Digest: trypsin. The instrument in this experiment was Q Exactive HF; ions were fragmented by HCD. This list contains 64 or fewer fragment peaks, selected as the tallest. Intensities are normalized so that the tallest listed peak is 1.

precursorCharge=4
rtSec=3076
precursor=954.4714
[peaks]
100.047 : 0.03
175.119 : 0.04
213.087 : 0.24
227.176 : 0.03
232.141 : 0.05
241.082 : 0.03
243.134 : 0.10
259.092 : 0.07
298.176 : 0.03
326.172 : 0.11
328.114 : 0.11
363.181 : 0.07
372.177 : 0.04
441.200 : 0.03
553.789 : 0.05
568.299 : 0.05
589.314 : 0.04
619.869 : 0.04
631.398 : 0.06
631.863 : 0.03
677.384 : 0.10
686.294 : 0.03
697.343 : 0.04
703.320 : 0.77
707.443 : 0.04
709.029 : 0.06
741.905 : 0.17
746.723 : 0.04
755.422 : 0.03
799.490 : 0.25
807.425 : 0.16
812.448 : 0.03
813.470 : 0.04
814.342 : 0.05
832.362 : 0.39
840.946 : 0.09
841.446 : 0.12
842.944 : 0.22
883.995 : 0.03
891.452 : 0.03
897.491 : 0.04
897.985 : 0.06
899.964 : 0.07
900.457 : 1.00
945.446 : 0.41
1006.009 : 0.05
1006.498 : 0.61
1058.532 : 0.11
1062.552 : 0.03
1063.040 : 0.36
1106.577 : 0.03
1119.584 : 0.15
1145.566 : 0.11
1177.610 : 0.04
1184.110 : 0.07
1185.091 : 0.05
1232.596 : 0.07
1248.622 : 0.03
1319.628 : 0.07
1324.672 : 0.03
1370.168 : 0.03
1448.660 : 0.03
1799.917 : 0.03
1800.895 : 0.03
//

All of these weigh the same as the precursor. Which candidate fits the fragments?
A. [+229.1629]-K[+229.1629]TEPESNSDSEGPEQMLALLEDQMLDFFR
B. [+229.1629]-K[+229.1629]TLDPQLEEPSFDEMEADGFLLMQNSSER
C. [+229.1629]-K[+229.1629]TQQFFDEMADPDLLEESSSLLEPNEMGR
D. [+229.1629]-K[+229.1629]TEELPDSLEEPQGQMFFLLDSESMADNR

Option: C; peptide: [+229.1629]-K[+229.1629]TQQFFDEMADPDLLEESSSLLEPNEMGR. Matched b and y ions: 1 for A, 1 for B, 23 for C and 1 for D.

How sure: high, 99%
Labelled peaks: 175.119 = y1, 213.087 = internal DP, 227.176 = internal LL, 232.141 = y2, 241.082 = internal EE-H2O, 243.134 = internal LE, 259.092 = internal EE, 326.172 = internal PDL, 328.114 = internal DPD, 363.181 = y3, 372.177 = internal LEE, 441.200 = internal DPDL, 568.299 = internal PDLLE, 619.869 = b6 2+, 677.384 = b7 2+, 686.294 = y6-NH3, 697.343 = internal PDLLEE, 703.320 = y6, 741.905 = b8 2+, 807.425 = b9 2+, 832.362 = y7, 842.944 = b10 2+, 891.452 = b11-H2O 2+, 900.457 = b11 2+, 945.446 = y8, 1006.498 = b13 2+, 1058.532 = y9, 1063.040 = b14 2+, 1119.584 = b15 2+, 1145.566 = y10, 1184.110 = b16 2+, 1232.596 = y11, 1248.622 = b17 2+, 1319.628 = y12, 1370.168 = b20-H2O 2+, 1448.660 = y13, 1799.917 = b11